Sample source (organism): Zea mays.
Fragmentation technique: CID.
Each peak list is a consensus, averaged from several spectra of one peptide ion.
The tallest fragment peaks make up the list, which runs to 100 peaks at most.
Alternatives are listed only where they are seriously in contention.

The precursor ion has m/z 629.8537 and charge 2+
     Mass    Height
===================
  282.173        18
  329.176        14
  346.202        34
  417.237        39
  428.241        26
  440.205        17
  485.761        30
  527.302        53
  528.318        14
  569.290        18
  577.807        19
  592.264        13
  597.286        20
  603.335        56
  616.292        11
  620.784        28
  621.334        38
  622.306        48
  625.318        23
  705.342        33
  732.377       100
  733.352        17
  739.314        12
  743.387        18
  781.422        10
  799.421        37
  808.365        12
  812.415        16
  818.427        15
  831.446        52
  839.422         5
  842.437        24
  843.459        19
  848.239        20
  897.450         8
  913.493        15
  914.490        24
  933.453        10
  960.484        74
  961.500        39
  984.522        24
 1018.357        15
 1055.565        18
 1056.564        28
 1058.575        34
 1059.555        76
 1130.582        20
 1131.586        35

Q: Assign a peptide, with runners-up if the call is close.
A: KAVEVESVAAAGK - 0.99

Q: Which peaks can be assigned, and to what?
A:
282.173  b3-NH3
329.176  y4-NH3
346.202  y4
417.237  y5
428.241  b4
527.302  b5
603.335  y7
621.334  p-NH3^2
732.377  y8
743.387  b7
831.446  y9
842.437  b8
913.493  b9
960.484  y10
961.500  y10 M+1
984.522  b10
1055.565  b11
1059.555  y11
1130.582  y12

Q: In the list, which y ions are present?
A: y4, y5, y7, y8, y9, y10, y11 and y12.